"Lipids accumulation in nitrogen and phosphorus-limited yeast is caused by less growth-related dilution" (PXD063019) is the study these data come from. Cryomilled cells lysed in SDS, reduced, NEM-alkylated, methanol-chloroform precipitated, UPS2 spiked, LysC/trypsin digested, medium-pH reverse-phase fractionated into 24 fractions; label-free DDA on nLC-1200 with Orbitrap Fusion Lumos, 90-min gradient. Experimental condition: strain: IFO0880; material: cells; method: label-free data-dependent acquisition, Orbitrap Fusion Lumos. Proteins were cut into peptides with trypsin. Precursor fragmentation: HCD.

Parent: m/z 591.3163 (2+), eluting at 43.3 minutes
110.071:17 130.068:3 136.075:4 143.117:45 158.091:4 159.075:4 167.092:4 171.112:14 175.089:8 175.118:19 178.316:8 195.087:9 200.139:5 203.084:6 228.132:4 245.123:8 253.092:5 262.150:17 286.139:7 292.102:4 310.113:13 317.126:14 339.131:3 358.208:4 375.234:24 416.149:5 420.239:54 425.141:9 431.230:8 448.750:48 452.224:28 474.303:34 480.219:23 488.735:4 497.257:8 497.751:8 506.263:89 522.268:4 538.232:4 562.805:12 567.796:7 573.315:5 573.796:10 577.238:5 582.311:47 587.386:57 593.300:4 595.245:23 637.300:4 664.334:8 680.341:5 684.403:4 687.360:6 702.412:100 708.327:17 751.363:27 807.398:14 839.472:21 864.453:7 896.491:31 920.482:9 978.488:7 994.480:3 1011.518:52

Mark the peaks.
175.12 y1+
262.15 y2+
375.23 y3+
474.30 y4+
587.39 y5+
702.41 y6+
839.47 y7+
420.24 y7++
896.49 y8+
448.75 y8++
1011.52 y9+
506.26 y9++
562.81 y10++
171.11 b2+
286.14 b3+
480.22 b5+
595.25 b6+
708.33 b7+
807.40 b8+
920.48 b9+
158.09 y1-NH3+
245.12 y2-NH3+
358.21 y3-NH3+
684.40 y6-H2O+
497.26 y9-H2O++
497.75 y9-NH3++
577.24 b6-H2O+
143.12 a2+
452.22 a5+
582.31 p-H2O++
167.09 internal GH-CO
195.09 internal GH
253.09 internal HD
310.11 internal DGH
425.14 internal DGHD
110.07 imm. H

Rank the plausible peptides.
- GLDGHDIVLSR (99%)

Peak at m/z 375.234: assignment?
Ion y3+ is the peak at m/z 375.234: the last 3 residues (LSR), charge 1+.

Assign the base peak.
m/z 702.412: y6+, the last 6 residues (DIVLSR), charge 1+.

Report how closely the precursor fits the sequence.
The deviation from the calculated m/z of 591.3173 is -1.7 ppm.